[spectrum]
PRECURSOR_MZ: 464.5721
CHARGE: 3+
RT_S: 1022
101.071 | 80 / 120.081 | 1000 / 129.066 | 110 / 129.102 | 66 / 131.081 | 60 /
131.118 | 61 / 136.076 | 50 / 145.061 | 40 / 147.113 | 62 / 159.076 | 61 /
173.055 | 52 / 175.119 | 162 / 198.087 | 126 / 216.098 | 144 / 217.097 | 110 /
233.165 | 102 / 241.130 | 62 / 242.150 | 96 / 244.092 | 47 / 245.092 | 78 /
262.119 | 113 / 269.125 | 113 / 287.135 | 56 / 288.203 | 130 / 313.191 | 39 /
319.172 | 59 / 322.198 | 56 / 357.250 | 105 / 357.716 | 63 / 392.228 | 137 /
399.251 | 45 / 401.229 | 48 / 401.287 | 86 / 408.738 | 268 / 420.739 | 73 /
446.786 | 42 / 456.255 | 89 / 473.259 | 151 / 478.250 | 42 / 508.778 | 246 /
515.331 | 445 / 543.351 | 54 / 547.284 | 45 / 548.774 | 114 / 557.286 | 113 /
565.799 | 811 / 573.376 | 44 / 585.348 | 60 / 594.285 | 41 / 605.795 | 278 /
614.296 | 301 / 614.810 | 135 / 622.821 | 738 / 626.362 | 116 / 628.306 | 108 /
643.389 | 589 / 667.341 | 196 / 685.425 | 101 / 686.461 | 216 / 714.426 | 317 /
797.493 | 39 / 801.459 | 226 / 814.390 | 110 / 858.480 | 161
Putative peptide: FNNAELRVESGR
ID confidence: 99%
Mods: none | Formula: C58H94N20O20 | Error: -0.6 ppm | Matched intensity: 40% | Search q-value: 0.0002 | Protein: Carbohydrate binding family 6 (Celly_3114, F0RDX6) | Residues: 666-677
Interpreted peaks: {"y1": 175.12, "y3": 319.17, "y5": 547.28, "y7²⁺": 408.74, "y8²⁺": 473.26, "y9²⁺": 508.78, "y10²⁺": 565.80, "y11²⁺": 622.82, "b2": 262.12, "y4-NH3²⁺": 216.10, "y10-NH3²⁺": 557.29, "b2-NH3": 245.09, "int SG": 145.06, "imm(F)": 120.08}
Probably mixed in: AGSAQNLLR (2+, m/z 465.26): b2 129.07, b4 287.14, y2 288.20, y3 401.29, y4 515.33, y5 643.39, y6 714.43, y7 801.46, y8 858.48

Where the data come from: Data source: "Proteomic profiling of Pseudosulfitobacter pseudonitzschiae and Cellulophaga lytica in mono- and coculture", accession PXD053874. Species listed for the study: Cellulophaga lytica and Pseudosulfitobacter pseudonitzschiae. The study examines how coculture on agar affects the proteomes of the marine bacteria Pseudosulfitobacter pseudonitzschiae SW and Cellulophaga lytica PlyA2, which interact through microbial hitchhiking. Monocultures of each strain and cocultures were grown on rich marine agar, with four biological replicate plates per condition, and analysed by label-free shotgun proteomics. The sample: material: cells from agar colonies; medium: RMAR agar (1.2% agar). The sample was digested using trypsin. Run on Orbitrap Exploris 480, fragmented with HCD.